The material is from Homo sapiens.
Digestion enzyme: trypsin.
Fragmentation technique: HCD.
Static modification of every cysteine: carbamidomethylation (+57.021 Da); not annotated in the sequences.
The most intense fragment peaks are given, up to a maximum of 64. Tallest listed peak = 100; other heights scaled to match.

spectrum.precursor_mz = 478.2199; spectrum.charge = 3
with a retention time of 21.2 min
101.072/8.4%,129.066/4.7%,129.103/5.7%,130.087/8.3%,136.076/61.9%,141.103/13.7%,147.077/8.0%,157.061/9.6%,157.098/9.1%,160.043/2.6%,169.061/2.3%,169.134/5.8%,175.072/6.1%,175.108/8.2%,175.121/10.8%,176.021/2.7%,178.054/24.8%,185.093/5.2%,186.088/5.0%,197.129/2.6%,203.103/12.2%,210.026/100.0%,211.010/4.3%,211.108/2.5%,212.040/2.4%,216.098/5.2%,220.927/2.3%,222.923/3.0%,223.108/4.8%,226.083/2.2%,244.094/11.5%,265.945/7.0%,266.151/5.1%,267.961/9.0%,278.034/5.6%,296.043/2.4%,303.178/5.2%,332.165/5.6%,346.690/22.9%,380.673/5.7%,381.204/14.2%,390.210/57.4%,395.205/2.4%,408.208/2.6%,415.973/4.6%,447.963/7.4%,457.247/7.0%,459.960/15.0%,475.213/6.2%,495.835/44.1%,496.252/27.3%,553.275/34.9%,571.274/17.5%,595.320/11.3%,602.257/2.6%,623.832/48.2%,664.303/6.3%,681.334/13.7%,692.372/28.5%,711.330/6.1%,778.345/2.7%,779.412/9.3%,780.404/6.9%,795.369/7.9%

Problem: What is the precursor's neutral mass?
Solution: Applying (m/z − 1.00728) × 3 yields 1431.638 Da.

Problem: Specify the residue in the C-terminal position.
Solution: Arginine, written R.

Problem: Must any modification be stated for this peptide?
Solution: No, nothing to report.

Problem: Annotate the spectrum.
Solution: 175.121 [y1+ +R] | 303.178 [y2+ +Q] | 390.210 [y3+ +S] | 553.275 [y4+ +Y] | 681.334 [y5+ +Q] | 795.369 [y6+ +N] | 203.103 [b2+ +TT] | 475.213 [b5+ +GQS] | 664.303 [y5-NH3+] | 332.165 [y5-H2O++] | 778.345 [y6-NH3+] | 185.093 [b2-H2O+] | 175.108 [a2+] | 101.072 [immonium Q] | 136.076 [immonium Y]

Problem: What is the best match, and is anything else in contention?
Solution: TTGQSYNQYSQR
Probability: 0.99
Other possibilities: -